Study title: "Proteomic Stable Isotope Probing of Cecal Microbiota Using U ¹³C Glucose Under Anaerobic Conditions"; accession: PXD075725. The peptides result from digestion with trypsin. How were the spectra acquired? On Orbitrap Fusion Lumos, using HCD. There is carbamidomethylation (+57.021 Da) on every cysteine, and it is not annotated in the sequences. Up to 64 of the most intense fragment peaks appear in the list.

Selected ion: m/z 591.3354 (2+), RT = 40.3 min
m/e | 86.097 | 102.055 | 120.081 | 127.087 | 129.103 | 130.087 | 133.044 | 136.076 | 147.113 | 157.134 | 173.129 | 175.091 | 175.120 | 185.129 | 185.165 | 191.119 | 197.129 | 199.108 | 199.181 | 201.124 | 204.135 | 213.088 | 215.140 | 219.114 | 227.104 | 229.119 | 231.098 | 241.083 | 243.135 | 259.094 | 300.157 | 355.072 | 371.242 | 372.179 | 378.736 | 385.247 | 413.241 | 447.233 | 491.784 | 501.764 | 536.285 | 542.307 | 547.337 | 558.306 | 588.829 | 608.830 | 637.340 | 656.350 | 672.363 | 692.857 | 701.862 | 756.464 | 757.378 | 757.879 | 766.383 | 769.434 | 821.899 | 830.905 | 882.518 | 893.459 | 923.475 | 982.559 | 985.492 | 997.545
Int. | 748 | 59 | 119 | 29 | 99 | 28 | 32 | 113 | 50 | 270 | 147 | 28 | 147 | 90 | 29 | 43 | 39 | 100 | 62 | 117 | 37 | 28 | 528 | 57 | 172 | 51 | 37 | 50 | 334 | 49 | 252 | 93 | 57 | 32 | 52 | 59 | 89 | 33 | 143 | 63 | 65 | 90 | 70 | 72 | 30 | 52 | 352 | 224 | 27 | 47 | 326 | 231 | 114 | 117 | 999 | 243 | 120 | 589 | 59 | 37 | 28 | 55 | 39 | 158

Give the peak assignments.
- 86.097: imm. L/I
- 157.134: a2
- 175.120: y1
- 185.129: b2
- 300.157: b3
- 371.242: y3
- 385.247: a4
- 413.241: b4
- 542.307: y5
- 656.350: y6
- 769.434: y7
- 882.518: y8
- 997.545: y9

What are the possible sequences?
AIDILNGNPVR (prob. 0.99)